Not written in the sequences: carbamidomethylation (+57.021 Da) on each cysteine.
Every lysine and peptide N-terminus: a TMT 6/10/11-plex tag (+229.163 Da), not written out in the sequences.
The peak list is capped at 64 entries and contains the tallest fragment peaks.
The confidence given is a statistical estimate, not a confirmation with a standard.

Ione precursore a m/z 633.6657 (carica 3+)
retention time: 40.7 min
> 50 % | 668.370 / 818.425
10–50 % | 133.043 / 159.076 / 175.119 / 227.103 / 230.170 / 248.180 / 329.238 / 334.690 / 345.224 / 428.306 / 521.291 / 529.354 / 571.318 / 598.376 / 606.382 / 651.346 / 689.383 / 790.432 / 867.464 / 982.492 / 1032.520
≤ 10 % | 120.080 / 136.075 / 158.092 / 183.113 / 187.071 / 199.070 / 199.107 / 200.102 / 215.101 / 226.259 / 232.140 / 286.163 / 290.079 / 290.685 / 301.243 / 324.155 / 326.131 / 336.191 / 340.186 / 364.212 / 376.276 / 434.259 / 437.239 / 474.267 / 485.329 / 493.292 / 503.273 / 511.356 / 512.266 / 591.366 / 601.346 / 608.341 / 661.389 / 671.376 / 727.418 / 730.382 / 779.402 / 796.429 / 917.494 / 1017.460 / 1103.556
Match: VVTCEVDAQPPELGR
P(correct): 0.99
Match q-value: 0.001
From protein: Catechol O-methyltransferase domain-containing protein 1 (COMTD1, Q86VU5)
Location: 130-144
Measured neutral mass: 1897.975 Da
Peak labels:
* 175.119 = y1
* 232.140 = y2
* 345.224 = y3
* 474.267 = y4
* 571.318 = y5
* 286.163 = y5(2+)
* 668.370 = y6
* 334.690 = y6(2+)
* 796.429 = y7
* 867.464 = y8
* 982.492 = y9
* 329.238 = b1
* 428.306 = b2
* 529.354 = b3
* 689.383 = b4
* 818.425 = b5
* 917.494 = b6
* 1032.520 = b7
* 1103.556 = b8
* 158.092 = y1-NH3
* 651.346 = y6-NH3
* 779.402 = y7-NH3
* 671.376 = b4-H2O
* 301.243 = a1
* 661.389 = a4
* 790.432 = a5
* 159.076 = internal DA-CO
* 187.071 = internal DA
* 199.107 = internal PE-CO
* 200.102 = internal AQ
* 215.101 = internal VD
* 227.103 = internal PE
* 290.079 = internal CE
* 324.155 = internal PPE
* 340.186 = internal PEL
* 437.239 = internal PPEL
* 133.043 = Imm-C(cam)
* 230.170 = tag ion

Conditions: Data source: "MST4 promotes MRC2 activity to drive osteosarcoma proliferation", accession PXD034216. The sample analysed here came from Homo sapiens. Conditions of this sample: strain: SaOS-2; material: osteosarcoma cells; tmt mix: MST4 overexpression and empty vector control, three replicates each. Digestion of the proteins employed trypsin. Acquired on Orbitrap Fusion with HCD.